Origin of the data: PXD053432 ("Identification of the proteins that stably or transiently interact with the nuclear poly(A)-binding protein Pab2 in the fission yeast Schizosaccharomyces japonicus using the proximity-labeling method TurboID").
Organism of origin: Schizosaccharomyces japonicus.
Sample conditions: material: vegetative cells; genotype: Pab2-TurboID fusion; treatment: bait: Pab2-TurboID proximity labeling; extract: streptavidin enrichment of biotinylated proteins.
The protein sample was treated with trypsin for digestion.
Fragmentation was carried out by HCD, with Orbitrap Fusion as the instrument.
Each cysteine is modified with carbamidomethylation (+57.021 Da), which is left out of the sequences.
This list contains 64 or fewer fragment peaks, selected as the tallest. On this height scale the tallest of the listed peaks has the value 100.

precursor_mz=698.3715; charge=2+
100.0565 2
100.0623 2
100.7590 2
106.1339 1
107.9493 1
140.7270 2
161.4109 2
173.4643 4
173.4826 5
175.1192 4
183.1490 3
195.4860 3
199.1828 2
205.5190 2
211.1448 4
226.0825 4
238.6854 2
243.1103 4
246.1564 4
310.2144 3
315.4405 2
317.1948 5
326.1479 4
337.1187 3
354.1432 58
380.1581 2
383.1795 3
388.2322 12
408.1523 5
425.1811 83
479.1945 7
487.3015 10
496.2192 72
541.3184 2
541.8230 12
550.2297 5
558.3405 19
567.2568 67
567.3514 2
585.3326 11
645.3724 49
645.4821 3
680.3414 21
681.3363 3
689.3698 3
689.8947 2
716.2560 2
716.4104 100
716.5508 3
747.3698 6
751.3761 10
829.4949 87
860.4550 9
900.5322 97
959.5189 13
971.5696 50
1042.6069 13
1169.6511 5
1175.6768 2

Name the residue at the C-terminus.
Arginine, i.e. R.

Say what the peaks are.
y1 +R at 175.1192; y2 +A at 246.1564; y3 +A at 317.1948; y4 +A at 388.2322; y5 +V at 487.3015; y6 +A at 558.3405; y7 +S at 645.3724; y8 +A at 716.4104; y9 +L at 829.4949; y10 +A at 900.5322; y11 +A at 971.5696; y12 +A at 1042.6069; b2 +[-17.0265]-QN at 226.0825; b3 +Q at 354.1432; b4 +A at 425.1811; b5 +A at 496.2192; b6 +A at 567.2568; b7 +L at 680.3414; b8 +A at 751.3761; y6-NH3 at 541.3184; b3-NH3 at 337.1187; b4-NH3 at 408.1523; b5-NH3 at 479.1945; b6-NH3 at 550.2297; a3 at 326.1479; prec-H2O²⁺ at 689.3698; int(NQ) at 243.1103

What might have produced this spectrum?
1. [-17.0265]-QNQAAALASAVAAAR - 0.99

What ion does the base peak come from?
m/z 716.4104 is labelled y8, which refers to the last 8 residues (ASAVAAAR), charge 1+.